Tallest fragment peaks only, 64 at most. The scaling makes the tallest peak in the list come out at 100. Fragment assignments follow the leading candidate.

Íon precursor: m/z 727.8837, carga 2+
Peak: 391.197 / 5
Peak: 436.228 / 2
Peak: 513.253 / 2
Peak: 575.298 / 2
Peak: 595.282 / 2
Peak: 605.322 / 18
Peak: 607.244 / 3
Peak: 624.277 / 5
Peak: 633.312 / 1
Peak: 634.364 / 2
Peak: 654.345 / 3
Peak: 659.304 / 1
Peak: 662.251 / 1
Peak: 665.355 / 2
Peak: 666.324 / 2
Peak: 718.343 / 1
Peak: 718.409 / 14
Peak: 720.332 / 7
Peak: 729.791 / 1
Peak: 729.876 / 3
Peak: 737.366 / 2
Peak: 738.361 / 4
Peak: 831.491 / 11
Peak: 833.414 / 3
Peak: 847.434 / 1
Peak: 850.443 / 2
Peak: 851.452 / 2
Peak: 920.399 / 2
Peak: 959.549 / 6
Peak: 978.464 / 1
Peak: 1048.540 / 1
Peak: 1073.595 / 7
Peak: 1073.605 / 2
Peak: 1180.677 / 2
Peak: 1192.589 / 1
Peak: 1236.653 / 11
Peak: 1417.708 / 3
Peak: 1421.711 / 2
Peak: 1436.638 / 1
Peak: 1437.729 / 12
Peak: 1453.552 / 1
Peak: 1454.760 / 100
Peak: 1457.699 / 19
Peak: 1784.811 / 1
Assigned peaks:
391.197: y3 +ESR
605.322: y4 +K(+86.04)
718.409: y5 +I
831.491: y6 +L
959.549: y7 +Q
1073.595: y8 +N
1236.653: y9 +Y
654.345: y10^2+ +A
624.277: b5
737.366: b6 +L
850.443: b7 +I
607.244: b5-NH3
720.332: b6-NH3
833.414: b7-NH3
1454.760: precursor
Rank 1: FAYNQLIK(+86.04)ESR (90%)
Mass error: -2.5 ppm
Matched intensity: 72%
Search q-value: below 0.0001
Organism: Mus musculus
Measured neutral mass: 1453.753 Da
Stretches of unproven order: E9-R11

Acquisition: Source species: Mus musculus. Kidney tissue ground in liquid nitrogen and lysed in 8 M urea with deacetylase inhibitors (NAM, TSA). Proteins reduced with DTT, alkylated with iodoacetamide and digested with trypsin. Lactyl-lysine peptides enriched, analysed by LC-MS/MS on a timsTOF Pro. Recorded for this sample: material: kidney. The digesting enzyme was trypsin. MS/MS acquired on timsTOF Pro. Fragments with a clear isotope pattern were recalculated as singly charged ions.